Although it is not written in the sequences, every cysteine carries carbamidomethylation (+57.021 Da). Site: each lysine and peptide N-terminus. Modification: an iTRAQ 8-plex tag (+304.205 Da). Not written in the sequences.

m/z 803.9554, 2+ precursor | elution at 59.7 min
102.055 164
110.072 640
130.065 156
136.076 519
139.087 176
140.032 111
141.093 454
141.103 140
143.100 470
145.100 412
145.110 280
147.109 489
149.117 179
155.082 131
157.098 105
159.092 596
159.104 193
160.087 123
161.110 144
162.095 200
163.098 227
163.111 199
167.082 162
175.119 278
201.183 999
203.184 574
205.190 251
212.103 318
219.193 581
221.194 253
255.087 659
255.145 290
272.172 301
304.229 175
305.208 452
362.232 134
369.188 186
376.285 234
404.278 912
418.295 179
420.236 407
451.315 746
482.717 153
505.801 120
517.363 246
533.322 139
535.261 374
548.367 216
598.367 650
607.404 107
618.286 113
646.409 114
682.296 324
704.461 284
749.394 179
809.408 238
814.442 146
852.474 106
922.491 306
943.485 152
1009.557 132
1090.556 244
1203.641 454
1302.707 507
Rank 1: VLFETDLVNPR
Estimated confidence: 0.99
Runners-up: none found
Modified residues: only the fixed ones
Molecular formula: C66[13C]7H119N18[15N]O21
Backbone bonds with an ion: 7 of 10
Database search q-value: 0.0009
From protein: Nidogen-1 (NID1, P14543)
Protein's organism: Homo sapiens
Residues the ladder does not order: T5-D6, L7-N9
Ion assignments: 404.278 b1, 598.367 y5, 1203.641 y10, 272.172 y2, 255.145 y2-NH3, 175.119 y1, 517.363 b2, 1090.556 y9, 376.285 a1, 369.188 y3-NH3, 102.055 imm E, 943.485 y8, 814.442 y7, 1009.557 b6

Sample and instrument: The sample material stems from Homo sapiens. The sample: material: uterosacral ligament connective tissue. Digested with trypsin. The measurements were made on Q Exactive.